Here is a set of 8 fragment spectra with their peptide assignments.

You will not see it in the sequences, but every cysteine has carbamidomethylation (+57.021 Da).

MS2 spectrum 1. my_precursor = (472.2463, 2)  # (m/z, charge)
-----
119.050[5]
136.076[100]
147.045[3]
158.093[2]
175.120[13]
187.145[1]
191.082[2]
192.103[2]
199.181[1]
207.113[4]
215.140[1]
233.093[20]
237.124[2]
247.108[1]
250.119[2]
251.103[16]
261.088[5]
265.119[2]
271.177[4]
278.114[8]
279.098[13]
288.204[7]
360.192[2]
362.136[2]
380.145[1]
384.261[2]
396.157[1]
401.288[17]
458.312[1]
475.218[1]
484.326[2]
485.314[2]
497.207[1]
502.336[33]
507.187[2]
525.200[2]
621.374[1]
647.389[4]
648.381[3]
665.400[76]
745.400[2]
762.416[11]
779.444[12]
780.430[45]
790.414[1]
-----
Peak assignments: 175.12 y1 +R; 288.20 y2 +L; 401.29 y3 +L; 502.34 y4 +T; 665.40 y5 +Y; 780.43 y6 +N[+0.9840]; 279.10 b2 +YN[+0.9840]; 158.09 y1-NH3; 271.18 y2-NH3; 384.26 y3-NH3; 484.33 y4-H2O; 485.31 y4-NH3; 647.39 y5-H2O; 762.42 y6-H2O; 261.09 b2-H2O; 525.20 b4-H2O; 251.10 a2; 187.15 internal TL-CO; 215.14 internal TL; 237.12 internal YT-CO; 247.11 internal YT-H2O; 265.12 internal YT; 362.14 internal N[+0.9840]YT-H2O; 380.15 internal N[+0.9840]YT; 136.08 imm. Y
Peptide call: YN[+0.9840]YTLLR, 98%

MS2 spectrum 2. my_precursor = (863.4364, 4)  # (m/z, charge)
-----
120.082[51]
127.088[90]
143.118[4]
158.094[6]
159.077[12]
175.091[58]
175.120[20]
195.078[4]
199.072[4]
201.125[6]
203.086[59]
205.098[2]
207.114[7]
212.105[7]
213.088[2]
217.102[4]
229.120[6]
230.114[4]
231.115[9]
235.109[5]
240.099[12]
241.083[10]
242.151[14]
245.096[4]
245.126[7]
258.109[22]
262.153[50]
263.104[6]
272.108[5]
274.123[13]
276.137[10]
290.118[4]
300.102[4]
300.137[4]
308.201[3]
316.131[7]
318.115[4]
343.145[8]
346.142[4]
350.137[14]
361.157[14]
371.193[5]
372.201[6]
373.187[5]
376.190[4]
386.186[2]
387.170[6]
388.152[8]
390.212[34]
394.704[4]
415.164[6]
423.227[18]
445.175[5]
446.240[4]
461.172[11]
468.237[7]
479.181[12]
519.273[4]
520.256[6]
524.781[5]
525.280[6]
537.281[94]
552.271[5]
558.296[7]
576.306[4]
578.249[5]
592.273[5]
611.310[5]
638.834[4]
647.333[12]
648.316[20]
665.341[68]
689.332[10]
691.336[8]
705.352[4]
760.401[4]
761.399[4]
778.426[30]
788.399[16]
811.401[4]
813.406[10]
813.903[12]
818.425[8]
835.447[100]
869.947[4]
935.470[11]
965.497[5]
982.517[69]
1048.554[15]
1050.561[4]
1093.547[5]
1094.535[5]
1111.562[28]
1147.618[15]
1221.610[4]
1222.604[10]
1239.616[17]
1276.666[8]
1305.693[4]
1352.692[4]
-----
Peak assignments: 175.12 y1 +R; 262.15 y2 +S; 390.21 y3 +Q; 537.28 y4 +F; 665.34 y5 +Q; 778.43 y6 +L; 835.45 y7 +G; 982.52 y8 +F; 1111.56 y9 +E; 1239.62 y10 +Q; 1352.69 y11 +I; 203.09 b2 +AM; 274.12 b3 +A; 361.16 b4 +S; 648.32 b12++; 158.09 y1-NH3; 245.13 y2-NH3; 372.20 y3-H2O; 373.19 y3-NH3; 519.27 y4-H2O; 520.26 y4-NH3; 647.33 y5-H2O; 761.40 y6-NH3; 818.43 y7-NH3; 965.50 y8-NH3; 1093.55 y9-H2O; 1094.54 y9-NH3; 1221.61 y10-H2O; 1222.60 y10-NH3; 611.31 y10-H2O++; 343.15 b4-H2O; 175.09 a2; 159.08 internal AS; 201.13 internal LD-CO; 205.10 internal FG; 207.11 internal SF-CO; 229.12 internal LD; 230.11 internal QE-CO; 235.11 internal SF; 240.10 internal QE-H2O; 242.15 internal IQ; 258.11 internal QE; 263.10 internal FD; 272.11 internal MAS-H2O; 276.14 internal QF; 290.12 internal MAS; 308.20 internal PPL; 350.14 internal SFD; 371.19 internal IQE; 376.19 internal FDL; 387.17 internal MASP; 423.23 internal PPLD; 446.24 internal FGLQ; 479.18 internal ESFD; 552.27 internal PPLDE; 592.27 internal PLDEH; 689.33 internal PPLDEH; 120.08 imm. F
Peptide call: AMASPPLDEHVFLVESFDLIQEFGLQFQSR, 99%

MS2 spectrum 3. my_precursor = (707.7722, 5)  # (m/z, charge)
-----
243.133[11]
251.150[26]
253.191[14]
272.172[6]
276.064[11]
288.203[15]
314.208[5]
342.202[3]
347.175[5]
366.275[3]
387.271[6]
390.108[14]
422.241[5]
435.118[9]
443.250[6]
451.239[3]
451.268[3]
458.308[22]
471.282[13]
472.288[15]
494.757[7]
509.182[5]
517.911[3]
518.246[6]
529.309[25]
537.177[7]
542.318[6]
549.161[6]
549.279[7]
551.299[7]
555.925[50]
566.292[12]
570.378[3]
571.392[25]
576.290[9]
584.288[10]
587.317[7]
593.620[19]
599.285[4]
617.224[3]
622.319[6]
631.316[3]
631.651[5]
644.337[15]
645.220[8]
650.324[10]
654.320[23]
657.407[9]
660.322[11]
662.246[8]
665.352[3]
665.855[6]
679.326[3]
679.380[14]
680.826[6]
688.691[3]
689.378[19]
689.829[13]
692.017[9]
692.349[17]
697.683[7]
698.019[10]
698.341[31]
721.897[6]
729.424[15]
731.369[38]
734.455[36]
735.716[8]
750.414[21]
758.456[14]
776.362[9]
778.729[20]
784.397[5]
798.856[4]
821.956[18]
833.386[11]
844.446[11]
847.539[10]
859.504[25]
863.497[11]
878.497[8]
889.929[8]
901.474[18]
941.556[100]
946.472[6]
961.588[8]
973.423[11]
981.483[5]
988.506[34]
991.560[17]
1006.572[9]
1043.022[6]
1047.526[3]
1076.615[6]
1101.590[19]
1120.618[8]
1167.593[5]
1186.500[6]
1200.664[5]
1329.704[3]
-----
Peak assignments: 529.31 y4; 729.42 y6 +SL; 844.45 y7 +D; 901.47 y8 +G; 451.24 y8++; 988.51 y9 +S; 494.76 y9++; 1101.59 y10 +L; 551.30 y10++; 1200.66 y11 +V; 1329.70 y12 +E; 665.35 y12++; 721.90 y13++ +L; 821.96 y15++ +SL; 878.50 y16++ +I; 251.15 b2 +HI; 566.29 b5 +SDL; 973.42 b8 +YED; 679.33 b11++ +LRD; 776.36 b13++ +GH; 517.91 b13+++; 833.39 b14++ +N; 555.93 b14+++; 889.93 b15++ +L; 593.62 b15+++; 946.47 b16++ +I; 631.32 b16+++; 660.32 b17+++ +S; 698.02 b18+++ +L; 735.72 b19+++ +L; 1167.59 b20++ +E; 778.73 b20+++; 981.48 b17-NH3++; 314.21 internal LIS; 342.20 internal LEV; 443.25 internal SLLE; 518.25 b13+++ M+1; 631.65 b16+++ M+1; 665.86 y12++ M+1
Peptide call: HISDLYEDLRDGHNLISLLEVLSGDSLPREK selected as M+1, 90%

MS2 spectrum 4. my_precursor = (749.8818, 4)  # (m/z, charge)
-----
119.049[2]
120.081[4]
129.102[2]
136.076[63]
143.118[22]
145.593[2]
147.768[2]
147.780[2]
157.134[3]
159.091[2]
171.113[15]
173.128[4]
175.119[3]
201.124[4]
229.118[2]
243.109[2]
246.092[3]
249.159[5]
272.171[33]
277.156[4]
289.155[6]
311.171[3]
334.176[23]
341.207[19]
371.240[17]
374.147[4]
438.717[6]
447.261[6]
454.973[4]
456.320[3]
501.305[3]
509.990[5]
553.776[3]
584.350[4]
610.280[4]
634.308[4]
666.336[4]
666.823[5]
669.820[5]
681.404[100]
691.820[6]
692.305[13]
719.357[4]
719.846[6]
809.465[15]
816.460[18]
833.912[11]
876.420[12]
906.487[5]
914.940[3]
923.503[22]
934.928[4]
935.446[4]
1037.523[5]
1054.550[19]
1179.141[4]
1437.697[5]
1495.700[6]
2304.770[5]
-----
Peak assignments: 175.12 y1 +R; 272.17 y2 +P; 371.24 y3 +V; 584.35 y5 +NV; 681.40 y6 +P; 341.21 y6++; 809.47 y7 +Q; 923.50 y8 +N; 1054.55 y9 +M; 666.34 y23++++; 171.11 b2 +AV; 334.18 b3 +Y; 447.26 b4 +L; 669.82 b12++; 1437.70 b13 +V; 719.36 b13++; 914.94 b16++ +VEY; 906.49 y8-NH3; 1037.52 y9-NH3; 143.12 a2; 201.12 internal VE-CO; 229.12 internal VE; 243.11 internal NQ; 246.09 internal MN; 249.16 internal YL-CO; 277.16 internal YL; 311.17 internal PNV; 374.15 internal MNQ; 136.08 imm. Y
Peptide call: AVYLGELPHDQDVVEYIMNQPNVVPR selected as M+1, 90%

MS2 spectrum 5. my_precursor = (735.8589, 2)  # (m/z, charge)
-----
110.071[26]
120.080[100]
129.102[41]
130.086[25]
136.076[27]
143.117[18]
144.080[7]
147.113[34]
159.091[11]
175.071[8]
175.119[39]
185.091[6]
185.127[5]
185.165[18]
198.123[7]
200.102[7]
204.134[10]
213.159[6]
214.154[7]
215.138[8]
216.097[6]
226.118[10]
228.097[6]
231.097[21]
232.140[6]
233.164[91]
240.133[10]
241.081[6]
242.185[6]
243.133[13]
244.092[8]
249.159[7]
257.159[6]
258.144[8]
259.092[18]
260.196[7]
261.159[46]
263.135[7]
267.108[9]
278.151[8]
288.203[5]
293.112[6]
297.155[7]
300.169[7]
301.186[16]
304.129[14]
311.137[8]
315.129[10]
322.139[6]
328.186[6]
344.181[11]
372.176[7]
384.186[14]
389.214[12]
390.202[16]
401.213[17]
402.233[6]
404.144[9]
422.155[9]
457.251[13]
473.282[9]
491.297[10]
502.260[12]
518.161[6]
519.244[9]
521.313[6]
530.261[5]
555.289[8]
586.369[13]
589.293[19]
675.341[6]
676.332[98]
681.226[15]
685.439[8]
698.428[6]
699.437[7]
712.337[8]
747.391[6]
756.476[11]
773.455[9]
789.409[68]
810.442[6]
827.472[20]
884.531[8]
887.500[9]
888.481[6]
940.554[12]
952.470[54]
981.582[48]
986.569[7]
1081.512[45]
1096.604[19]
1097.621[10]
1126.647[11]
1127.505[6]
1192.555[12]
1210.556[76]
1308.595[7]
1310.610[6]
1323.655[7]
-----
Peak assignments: 175.12 y1 +R; 401.21 y3 +PQ[+0.9840]; 502.26 y4 +T; 589.29 y5 +S; 789.41 y7 +LS; 952.47 y8 +Y; 1081.51 y9 +E; 1210.56 y10 +E; 261.16 b2 +FL; 390.20 b3 +E; 519.24 b4 +E; 384.19 y3-NH3; 1192.56 y10-H2O; 233.16 a2; 175.07 internal SS; 215.14 internal LE-CO; 231.10 internal EE-CO; 241.08 internal EE-H2O; 243.13 internal LE; 259.09 internal EE; 293.11 internal EY; 372.18 internal LEE; 404.14 internal EEY-H2O; 422.16 internal EEY; 120.08 imm. F; 136.08 imm. Y
Peptide call: FLEEYLSSTPQ[+0.9840]R, 99%

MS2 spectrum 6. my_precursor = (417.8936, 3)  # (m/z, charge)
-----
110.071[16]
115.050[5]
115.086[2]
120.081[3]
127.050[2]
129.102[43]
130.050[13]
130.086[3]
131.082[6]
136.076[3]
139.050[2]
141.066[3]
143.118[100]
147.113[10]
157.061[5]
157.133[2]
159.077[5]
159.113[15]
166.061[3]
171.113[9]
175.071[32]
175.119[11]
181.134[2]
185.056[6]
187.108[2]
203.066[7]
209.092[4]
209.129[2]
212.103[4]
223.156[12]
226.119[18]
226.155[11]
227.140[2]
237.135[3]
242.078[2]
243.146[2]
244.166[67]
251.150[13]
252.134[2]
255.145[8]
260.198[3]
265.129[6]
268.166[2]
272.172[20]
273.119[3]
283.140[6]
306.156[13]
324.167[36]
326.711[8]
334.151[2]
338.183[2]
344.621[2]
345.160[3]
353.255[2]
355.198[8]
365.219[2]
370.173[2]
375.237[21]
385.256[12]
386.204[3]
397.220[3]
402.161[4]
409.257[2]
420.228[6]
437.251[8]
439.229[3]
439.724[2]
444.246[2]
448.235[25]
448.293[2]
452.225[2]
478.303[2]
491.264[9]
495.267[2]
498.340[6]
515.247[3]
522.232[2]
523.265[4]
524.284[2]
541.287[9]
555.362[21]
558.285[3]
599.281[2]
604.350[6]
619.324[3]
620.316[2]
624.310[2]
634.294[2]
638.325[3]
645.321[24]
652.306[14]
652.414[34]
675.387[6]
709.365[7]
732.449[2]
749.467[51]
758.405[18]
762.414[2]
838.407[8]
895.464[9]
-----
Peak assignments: 175.12 y1 +R; 272.17 y2 +P; 385.26 y3 +L; 498.34 y4 +L; 555.36 y5 +G; 652.41 y6 +P; 326.71 y6++; 749.47 y7 +P; 375.24 y7++; 203.07 b2 +DS; 255.15 y2-NH3; 185.06 b2-H2O; 242.08 b3-H2O; 175.07 a2; 252.13 internal PPG; 268.17 internal PGL; 365.22 internal PPGL; 478.30 internal PPGLL
Peptide call: DSGN[+0.9840]KPPGLLPR, 95%
Probable second peptide in the scan: GISVHISNAEPK [z=3] - 147.11 y1; 171.11 b2; 244.17 y2; 444.25 y4; 558.29 y5; 645.32 y6; 758.41 y7; 895.46 y8

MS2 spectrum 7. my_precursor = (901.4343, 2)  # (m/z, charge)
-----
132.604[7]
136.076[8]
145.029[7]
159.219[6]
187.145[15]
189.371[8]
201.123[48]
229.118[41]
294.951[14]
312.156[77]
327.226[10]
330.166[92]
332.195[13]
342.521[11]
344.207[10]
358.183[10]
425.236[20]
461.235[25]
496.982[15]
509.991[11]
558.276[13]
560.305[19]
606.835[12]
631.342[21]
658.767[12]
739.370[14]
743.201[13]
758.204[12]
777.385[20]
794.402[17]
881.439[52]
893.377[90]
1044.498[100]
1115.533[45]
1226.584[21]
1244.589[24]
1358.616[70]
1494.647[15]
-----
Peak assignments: 332.20 y3 +NAK; 461.24 y4 +E; 560.31 y5 +V; 631.34 y6 +A; 794.40 y7 +Y; 881.44 y8 +S; 1044.50 y9 +Y; 1115.53 y10 +A; 1358.62 y12 +DQ; 229.12 b2 +DL; 330.17 b3 +T; 558.28 b5 +LD; 777.39 y7-NH3; 312.16 b3-H2O; 425.24 b4-H2O; 739.37 b7-H2O; 201.12 a2; 136.08 imm. Y
Peptide call: DLTLDQAYSYAVENAK selected as M+1, 90%

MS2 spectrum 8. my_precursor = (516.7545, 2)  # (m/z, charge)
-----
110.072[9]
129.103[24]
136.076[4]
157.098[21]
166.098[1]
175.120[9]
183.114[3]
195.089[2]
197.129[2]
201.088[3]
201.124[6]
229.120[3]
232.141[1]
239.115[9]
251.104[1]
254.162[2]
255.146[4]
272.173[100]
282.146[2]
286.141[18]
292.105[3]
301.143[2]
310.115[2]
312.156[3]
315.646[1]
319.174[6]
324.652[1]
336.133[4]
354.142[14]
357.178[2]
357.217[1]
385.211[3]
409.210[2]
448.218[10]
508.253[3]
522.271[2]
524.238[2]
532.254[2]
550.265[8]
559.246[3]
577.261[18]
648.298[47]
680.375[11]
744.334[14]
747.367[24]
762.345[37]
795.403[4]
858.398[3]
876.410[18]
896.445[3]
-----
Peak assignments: 175.12 y1 +R; 232.14 y2 +G; 319.17 y3 +S; 448.22 y4 +E; 577.26 y5 +E; 648.30 y6 +A; 324.65 y6++; 747.37 y7 +V; 876.41 y8 +E; 157.10 b2 +GV; 286.14 b3 +E; 385.21 b4 +V; 559.25 y5-H2O; 315.65 y6-H2O++; 129.10 a2; 357.22 a4; 201.09 internal AE; 201.12 internal VE-CO; 229.12 internal VE
Peptide call: GVEVAEESGR, 99%

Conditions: Source organism: Homo sapiens. Proteins were proteolysed with trypsin. Fragmentation type: HCD.